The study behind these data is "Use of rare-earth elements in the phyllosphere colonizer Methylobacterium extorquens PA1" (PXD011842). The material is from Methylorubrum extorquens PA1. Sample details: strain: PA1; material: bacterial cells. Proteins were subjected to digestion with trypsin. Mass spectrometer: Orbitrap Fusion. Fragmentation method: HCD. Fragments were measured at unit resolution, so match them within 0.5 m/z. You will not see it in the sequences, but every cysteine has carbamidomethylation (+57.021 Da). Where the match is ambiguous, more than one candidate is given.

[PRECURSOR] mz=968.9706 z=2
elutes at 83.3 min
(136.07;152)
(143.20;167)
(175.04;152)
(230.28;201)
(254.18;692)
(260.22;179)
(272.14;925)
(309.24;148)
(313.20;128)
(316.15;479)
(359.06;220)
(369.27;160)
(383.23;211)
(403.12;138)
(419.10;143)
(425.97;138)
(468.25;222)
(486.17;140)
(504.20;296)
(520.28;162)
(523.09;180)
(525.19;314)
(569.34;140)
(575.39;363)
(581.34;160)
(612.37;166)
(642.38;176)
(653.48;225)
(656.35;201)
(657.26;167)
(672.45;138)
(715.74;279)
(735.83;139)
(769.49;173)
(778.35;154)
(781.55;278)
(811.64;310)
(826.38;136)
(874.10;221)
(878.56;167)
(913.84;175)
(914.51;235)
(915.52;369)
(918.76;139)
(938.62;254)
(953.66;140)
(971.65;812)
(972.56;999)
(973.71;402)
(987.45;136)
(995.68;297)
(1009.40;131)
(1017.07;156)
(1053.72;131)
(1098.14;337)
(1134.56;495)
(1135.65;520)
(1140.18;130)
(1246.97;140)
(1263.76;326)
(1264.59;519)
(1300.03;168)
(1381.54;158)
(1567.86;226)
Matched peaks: y1 +R (175.04) | y3 +LD (403.12) | y4 +T (504.20) | y5 +A (575.39) | y8 +PIE (914.51) | y9 +G (971.65) | y10 +Y (1134.56) | y11 +E (1263.76) | b3 +GLT (272.14) | b5 +VD (486.17) | b3-H2O (254.18) | b5-H2O (468.25) | b6-H2O (525.19) | b7-H2O (656.35) | a2 (143.20) | immonium Y (136.07)
Ranking:
* GLTVDGMEYGPIEATLDR 99%
Modified residues: none | Elemental formula: C83H133N21O30S | Precursor error: +1.0 ppm | Matched intensity: 34% | Organism: Methylorubrum extorquens